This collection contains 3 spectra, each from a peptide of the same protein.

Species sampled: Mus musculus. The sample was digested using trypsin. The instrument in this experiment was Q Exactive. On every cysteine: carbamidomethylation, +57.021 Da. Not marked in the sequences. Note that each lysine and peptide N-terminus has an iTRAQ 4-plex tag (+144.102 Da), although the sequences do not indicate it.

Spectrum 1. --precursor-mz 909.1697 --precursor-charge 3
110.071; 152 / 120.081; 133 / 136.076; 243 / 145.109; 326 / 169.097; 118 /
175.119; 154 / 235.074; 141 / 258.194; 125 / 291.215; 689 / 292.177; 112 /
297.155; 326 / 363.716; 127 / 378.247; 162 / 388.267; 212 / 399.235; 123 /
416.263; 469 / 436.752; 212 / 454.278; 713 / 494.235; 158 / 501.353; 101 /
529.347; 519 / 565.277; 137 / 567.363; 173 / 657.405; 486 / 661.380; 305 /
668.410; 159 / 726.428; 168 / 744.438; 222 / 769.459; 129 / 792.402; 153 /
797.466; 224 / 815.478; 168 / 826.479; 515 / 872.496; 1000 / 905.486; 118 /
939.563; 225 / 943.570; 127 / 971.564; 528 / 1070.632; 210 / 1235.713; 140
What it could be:
* ISALQSAGVVVSM[Oxidation]SPAQLGTTIYK, very strong
Annotated peaks: 291.22 y(1); 454.28 y(2); 567.36 y(3); 668.41 y(4); 769.46 y(5); 826.48 y(6); 939.56 y(7); 1235.71 y(10); 258.19 b(1); 416.26 b(3); 529.35 b(4); 657.41 b(5); 744.44 b(6); 815.48 b(7); 872.50 b(8); 971.56 b(9); 1070.63 b(10); 726.43 b(6)-18; 797.47 b(7)-18; 388.27 a(3); 501.35 a(4); 943.57 a(9); 169.10 int(PA); 235.07 int(SM[Oxidation]); 297.16 int(PAQ); 136.08 Imm-Y; 145.11 intact tag

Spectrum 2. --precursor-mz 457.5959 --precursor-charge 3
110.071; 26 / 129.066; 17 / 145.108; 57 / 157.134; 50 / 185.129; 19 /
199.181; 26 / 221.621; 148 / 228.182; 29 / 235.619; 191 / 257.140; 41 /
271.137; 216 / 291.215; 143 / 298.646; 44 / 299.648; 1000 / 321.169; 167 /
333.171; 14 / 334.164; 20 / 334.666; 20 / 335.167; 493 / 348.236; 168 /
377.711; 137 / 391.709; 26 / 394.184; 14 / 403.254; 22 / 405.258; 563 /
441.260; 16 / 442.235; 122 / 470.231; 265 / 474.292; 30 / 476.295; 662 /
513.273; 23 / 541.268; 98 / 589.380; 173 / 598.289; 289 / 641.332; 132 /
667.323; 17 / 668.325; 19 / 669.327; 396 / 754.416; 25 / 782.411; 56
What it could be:
* MGHAGAIIAGGK, very strong
Annotated peaks: 291.22 y(1); 348.24 y(2); 405.26 y(3); 476.30 y(4); 589.38 y(5); 333.17 b(2); 470.23 b(3); 235.62 b(3)^2; 541.27 b(4); 271.14 b(4)^2; 598.29 b(5); 299.65 b(5)^2; 669.33 b(6); 335.17 b(6)^2; 782.41 b(7); 391.71 b(7)^2; 442.24 a(3); 513.27 a(4); 641.33 a(6); 754.42 a(7); 129.07 int(AG); 157.13 int(AI-28); 185.13 int(AI); 110.07 Imm-H; 145.11 intact tag

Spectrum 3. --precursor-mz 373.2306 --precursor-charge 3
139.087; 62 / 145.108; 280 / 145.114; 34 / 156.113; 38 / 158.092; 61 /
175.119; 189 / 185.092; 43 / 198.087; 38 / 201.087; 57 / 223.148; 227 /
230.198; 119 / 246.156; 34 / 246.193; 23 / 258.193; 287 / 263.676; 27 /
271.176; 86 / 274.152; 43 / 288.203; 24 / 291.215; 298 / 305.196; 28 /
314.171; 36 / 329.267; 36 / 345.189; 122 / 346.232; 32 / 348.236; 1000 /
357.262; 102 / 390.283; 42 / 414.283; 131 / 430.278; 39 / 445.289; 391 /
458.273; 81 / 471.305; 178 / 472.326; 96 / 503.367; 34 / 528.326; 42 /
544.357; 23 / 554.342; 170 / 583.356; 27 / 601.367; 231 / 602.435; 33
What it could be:
* LVGGTTPGK, very strong
Annotated peaks: 291.22 y(1); 348.24 y(2); 445.29 y(3); 223.15 y(3)^2; 258.19 b(1); 357.26 b(2); 414.28 b(3); 471.31 b(4); 528.33 y(4)-18; 554.34 b(5)-18; 230.20 a(1); 329.27 a(2); 145.11 intact tag

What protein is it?
Succinate--CoA ligase [ADP/GDP-forming] subunit alpha, mitochondrial (Suclg1, Q9WUM5).

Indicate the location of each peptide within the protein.
LVGGTTPGK (82-90), MGHAGAIIAGGK (297-308), ISALQSAGVVVSMSPAQLGTTIYK (315-338).

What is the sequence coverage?
13% of the sequence (45 out of 346 residues).